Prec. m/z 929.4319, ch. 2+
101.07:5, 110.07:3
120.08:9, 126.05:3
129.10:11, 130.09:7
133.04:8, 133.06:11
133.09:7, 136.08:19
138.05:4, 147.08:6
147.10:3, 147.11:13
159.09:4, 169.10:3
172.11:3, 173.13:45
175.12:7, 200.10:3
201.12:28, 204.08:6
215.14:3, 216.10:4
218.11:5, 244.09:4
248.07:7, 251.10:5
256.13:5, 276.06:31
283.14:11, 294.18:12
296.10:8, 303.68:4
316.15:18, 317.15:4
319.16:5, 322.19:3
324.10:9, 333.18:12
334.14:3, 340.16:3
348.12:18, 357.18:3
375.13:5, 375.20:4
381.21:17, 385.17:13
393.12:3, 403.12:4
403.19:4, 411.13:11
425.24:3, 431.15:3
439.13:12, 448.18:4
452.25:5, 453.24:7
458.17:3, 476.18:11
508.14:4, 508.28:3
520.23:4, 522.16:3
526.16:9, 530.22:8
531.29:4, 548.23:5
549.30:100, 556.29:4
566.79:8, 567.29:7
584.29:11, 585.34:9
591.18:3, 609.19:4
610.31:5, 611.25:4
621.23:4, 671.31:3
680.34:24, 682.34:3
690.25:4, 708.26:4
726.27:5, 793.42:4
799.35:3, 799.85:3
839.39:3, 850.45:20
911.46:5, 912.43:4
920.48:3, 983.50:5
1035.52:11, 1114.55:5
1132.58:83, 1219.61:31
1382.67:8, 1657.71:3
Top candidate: TVDC[+57.0215]YSPGQGLMPASFK, near certain, 99%
PTMs: carbamidomethylation on C4
Theoretical neutral mass: 1856.8437 Da
Mass error: +3.0 ppm
Matched intensity: 72%
Backbone bonds with an ion: 14 of 16
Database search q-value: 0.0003
Residues whose order the peaks leave open: T1-V2, G8-Q9
Matched peaks: 549.30 y5, 1132.58 y11, 173.13 a2, 276.06 internal-DC[+57.0215], 1219.61 y12, 201.12 b2, 680.34 y6, 850.45 y8, 136.08 immonium Y, 316.15 b3, 381.21 y3, 147.11 y1, 439.13 internal-DC[+57.0215]Y, 294.18 y2, 476.18 b4, 411.13 internal-C[+57.0215]YS, 584.29 internal-PGQGLM, 129.10 y1-18, 283.14 internal-PGQ, 1035.52 y10, 526.16 internal-DC[+57.0215]YS, 324.10 internal-C[+57.0215]Y, 120.08 immonium F, 1382.67 y13, 296.10 internal-C[+57.0215]Y-28, 566.79 y11^2, 133.04 immonium C(cam), 453.24 internal-PGQGL, 248.07 internal-DC[+57.0215]-28, 130.09 y1-17, 251.10 internal-YS, 101.07 immonium Q, 452.25 y4, 726.27 b6, 256.13 internal-PAS, 375.13 internal-VDC[+57.0215], 1114.55 y11-18, 610.31 y12^2, 448.18 a4, 531.29 y5-18, 621.23 b5-18, 793.42 y7, 708.26 b6-18, 393.12 internal-C[+57.0215]YS-18, 1657.71 y15, 458.17 b4-18, 169.10 internal-PA

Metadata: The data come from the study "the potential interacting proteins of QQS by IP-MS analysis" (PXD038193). The sample originates from Arabidopsis thaliana. Experimental condition: material: anthers; time: flower stage 12-15; genotype: wild type; extract: anti-FLAG immunoprecipitation. The proteins underwent trypsin digestion. Instrument used: LTQ. Fragmentation used: HCD.